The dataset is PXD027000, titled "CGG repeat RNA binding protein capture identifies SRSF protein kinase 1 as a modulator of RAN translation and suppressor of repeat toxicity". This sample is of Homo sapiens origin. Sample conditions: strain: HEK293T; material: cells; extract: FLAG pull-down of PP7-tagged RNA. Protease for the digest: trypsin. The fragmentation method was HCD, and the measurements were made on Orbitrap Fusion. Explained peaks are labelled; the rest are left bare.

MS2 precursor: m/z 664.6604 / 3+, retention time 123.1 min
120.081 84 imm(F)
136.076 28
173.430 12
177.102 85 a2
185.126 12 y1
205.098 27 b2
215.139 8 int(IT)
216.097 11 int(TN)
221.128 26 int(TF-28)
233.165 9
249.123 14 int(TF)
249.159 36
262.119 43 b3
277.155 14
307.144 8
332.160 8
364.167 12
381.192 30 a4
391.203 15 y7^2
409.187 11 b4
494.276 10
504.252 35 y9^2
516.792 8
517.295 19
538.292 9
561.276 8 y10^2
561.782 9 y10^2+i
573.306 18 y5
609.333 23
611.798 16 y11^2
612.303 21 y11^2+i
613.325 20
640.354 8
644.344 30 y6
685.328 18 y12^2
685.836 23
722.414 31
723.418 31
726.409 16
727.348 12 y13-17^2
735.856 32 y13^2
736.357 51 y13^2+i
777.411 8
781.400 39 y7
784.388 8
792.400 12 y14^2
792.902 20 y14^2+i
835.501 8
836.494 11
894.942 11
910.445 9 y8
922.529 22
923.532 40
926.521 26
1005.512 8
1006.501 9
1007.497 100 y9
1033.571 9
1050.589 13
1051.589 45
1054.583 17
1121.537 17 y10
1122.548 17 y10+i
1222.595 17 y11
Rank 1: GFGFITFTNPEHASVAMR(+10) - almost certain
Calculated monoisotopic mass: 1990.9599 Da; Precursor mass error: -0.3 ppm; Species: Homo sapiens; Order taken from the database: G1-F2, S14-M17